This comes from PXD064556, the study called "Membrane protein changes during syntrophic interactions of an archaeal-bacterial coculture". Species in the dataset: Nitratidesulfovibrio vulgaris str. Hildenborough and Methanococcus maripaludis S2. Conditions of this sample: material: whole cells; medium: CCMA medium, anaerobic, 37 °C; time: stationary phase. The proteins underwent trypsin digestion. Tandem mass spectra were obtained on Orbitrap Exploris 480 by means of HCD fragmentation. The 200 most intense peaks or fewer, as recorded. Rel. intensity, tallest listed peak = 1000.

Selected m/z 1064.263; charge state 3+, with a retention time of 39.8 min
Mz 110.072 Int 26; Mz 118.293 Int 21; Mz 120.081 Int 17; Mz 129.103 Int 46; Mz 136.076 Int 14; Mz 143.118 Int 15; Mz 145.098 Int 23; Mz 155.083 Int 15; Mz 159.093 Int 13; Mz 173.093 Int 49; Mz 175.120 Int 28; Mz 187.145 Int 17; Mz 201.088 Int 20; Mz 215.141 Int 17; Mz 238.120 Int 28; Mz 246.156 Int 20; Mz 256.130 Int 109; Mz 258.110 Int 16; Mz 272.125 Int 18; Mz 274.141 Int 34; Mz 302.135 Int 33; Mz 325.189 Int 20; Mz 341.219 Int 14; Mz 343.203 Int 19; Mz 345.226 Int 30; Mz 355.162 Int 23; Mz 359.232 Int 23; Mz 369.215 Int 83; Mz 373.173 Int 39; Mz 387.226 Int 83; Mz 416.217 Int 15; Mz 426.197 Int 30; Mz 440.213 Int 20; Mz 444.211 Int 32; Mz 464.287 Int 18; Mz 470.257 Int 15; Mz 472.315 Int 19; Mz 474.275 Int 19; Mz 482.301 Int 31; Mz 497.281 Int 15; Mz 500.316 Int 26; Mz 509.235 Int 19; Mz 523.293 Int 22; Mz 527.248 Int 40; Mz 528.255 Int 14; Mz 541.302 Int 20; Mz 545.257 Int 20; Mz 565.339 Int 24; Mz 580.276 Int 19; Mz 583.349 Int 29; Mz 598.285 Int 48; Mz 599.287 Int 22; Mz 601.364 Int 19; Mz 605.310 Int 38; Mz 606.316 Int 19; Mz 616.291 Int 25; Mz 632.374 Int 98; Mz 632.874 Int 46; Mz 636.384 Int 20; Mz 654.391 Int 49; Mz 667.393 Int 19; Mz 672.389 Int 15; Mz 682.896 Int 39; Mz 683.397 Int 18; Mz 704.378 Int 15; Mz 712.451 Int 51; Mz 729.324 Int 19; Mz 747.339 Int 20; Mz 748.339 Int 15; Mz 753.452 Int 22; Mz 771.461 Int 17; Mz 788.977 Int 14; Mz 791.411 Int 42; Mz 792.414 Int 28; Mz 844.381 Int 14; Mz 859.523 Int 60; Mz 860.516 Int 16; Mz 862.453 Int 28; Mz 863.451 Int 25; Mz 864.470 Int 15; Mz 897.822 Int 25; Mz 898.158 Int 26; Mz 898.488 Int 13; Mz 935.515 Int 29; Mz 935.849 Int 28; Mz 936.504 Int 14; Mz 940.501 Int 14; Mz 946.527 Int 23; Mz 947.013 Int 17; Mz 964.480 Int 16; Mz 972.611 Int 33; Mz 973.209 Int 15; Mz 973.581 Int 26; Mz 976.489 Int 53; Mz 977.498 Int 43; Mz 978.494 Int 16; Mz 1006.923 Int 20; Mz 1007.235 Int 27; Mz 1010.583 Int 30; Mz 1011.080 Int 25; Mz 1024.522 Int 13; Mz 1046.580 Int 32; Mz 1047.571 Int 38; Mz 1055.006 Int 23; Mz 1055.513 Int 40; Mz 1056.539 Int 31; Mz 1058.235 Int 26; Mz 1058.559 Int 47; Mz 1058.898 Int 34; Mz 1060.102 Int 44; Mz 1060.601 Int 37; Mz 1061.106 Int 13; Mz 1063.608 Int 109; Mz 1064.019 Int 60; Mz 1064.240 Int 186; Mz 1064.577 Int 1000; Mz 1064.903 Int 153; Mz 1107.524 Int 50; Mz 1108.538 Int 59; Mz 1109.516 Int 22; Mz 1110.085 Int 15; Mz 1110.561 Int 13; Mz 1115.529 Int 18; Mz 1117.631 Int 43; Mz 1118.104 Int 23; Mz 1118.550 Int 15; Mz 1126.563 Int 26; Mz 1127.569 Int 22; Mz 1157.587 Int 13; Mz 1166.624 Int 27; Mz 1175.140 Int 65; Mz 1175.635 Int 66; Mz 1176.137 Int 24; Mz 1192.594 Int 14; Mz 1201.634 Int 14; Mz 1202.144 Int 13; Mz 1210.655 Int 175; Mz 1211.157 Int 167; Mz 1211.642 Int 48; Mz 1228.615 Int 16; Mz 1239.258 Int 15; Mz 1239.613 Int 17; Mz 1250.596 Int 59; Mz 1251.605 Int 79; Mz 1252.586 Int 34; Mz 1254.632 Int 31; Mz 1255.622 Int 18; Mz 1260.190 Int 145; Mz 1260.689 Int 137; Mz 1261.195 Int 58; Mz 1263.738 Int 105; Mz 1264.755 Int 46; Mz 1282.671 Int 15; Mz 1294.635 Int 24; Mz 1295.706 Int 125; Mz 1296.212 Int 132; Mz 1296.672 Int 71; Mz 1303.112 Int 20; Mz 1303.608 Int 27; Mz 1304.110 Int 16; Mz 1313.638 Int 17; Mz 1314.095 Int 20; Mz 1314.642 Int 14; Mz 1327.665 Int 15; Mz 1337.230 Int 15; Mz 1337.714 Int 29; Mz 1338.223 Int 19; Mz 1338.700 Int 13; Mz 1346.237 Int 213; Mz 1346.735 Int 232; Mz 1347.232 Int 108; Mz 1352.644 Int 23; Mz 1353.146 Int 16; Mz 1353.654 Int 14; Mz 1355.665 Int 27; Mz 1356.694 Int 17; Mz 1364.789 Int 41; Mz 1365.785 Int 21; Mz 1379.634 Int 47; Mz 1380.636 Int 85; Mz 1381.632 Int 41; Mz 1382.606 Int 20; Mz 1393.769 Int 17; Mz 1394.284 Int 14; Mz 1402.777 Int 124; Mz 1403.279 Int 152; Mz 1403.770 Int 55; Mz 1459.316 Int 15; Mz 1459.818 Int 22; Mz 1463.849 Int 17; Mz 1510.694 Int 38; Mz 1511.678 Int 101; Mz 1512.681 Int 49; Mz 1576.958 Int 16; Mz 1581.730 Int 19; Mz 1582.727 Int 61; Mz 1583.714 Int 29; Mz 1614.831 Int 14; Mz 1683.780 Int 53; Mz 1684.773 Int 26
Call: ATTILTAVADDVKAEDIVTPGHIFPLRAQK
How sure: very strong, 99%
Could also be: n/a
Modified residues: none
Calculated monoisotopic mass: 3189.7398 Da
Share of listed intensity explained: 44%
Bond coverage: 19 of 29
Species: Nitratidesulfovibrio vulgaris
Observed mass: 3189.767 Da
Order not shown by the fragments: A1-T2, A14-D16, P20-H22, P25-K30
Annotated peaks: 712.451 (y6), 859.523 (y7), 972.611 (y8), 1263.738 (y11), 632.374 (y11++), 1364.789 (y12), 682.896 (y12++), 1463.849 (y13), 1576.958 (y14), 788.977 (y14++), 946.527 (y17++), 1010.583 (y18++), 1060.102 (y19++), 1117.631 (y20++), 1175.140 (y21++), 1210.655 (y22++), 1260.190 (y23++), 1295.706 (y24++), 1346.237 (y25++), 1402.777 (y26++), 1459.316 (y27++), 973.209 (y27+++), 173.093 (b2), 274.141 (b3), 387.226 (b4), 500.316 (b5), 601.364 (b6), 672.389 (b7), 771.461 (b8), 1614.831 (b16), 864.470 (b17++), 1110.085 (b22++), 1166.624 (b23++), 129.103 (y1-H2O), 1337.230 (y25-H2O++), 1337.714 (y25-NH3++), 1393.769 (y26-H2O++), 155.083 (b2-H2O), 256.130 (b3-H2O), 369.215 (b4-H2O), 482.301 (b5-H2O), 583.349 (b6-H2O), 654.391 (b7-H2O), 753.452 (b8-H2O), 145.098 (a2), 359.232 (a4), 472.315 (a5), 187.145 (internal TI-CO), 201.088 (internal AE), 215.141 (internal TI), 444.211 (internal KAED), 110.072 (immonium H), 120.081 (immonium F), 632.874 (y11++ iso1), 683.397 (y12++ iso1), 1011.080 (y18++ iso1), 1060.601 (y19++ iso1), 1061.106 (y19++ iso2), 1175.635 (y21++ iso1), 1176.137 (y21++ iso2), 1211.157 (y22++ iso1), 1260.689 (y23++ iso1), 1261.195 (y23++ iso2), 1296.212 (y24++ iso1), 1338.223 (y25-NH3++ iso1), 1346.735 (y25++ iso1), 1347.232 (y25++ iso2), 1365.785 (y12 iso1), 1403.279 (y26++ iso1), 1403.770 (y26++ iso2), 1459.818 (y27++ iso1)